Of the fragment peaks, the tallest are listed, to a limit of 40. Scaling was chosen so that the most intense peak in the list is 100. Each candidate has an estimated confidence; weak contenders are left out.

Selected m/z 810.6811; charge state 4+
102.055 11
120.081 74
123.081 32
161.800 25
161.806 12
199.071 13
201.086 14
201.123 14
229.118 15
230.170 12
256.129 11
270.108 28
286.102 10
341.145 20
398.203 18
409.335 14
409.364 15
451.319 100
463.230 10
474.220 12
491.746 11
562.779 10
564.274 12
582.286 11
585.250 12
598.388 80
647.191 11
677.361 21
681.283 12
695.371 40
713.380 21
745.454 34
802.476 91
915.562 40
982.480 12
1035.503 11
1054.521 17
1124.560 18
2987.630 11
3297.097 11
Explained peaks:
* 451.319 = y(1)
* 598.388 = y(2)
* 745.454 = y(3)
* 802.476 = y(4)
* 915.562 = y(5)
* 256.129 = b(3)
* 398.203 = b(5)
* 713.380 = b(8)
* 982.480 = b(11)
* 1124.560 = b(13)
* 582.286 = b(7)-H2O
* 695.371 = b(8)-H2O
* 1035.503 = b(12)-H2O
* 201.086 = internal AE
* 201.123 = internal SL
* 229.118 = internal VE
* 270.108 = internal PDG
* 341.145 = internal PDGA
* 102.055 = Imm-E
* 120.081 = Imm-F
Best hit: TGPAATTLPDGAAAESLVESSEVAVIGFFK(+304.21) - 0.90
Elemental formula: C139[13C]7H232N32[15N]2O48 | Theoretical neutral mass: 3238.6934 Da | Precursor mass error: +0.6 ppm | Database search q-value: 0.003 | Source protein: Protein disulfide-isomerase (P4HB, P07237) | Position in protein: 133-162 | Protein's organism: Homo sapiens

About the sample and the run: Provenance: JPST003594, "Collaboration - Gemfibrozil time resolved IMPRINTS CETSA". Derived from Homo sapiens. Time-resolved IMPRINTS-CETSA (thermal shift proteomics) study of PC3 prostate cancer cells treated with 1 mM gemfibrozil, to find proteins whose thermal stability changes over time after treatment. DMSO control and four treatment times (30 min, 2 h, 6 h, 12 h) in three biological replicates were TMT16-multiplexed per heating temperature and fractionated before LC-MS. Experimental condition: strain: PC3; fraction: 8. Enzyme: trypsin. Setup: Q Exactive, HCD.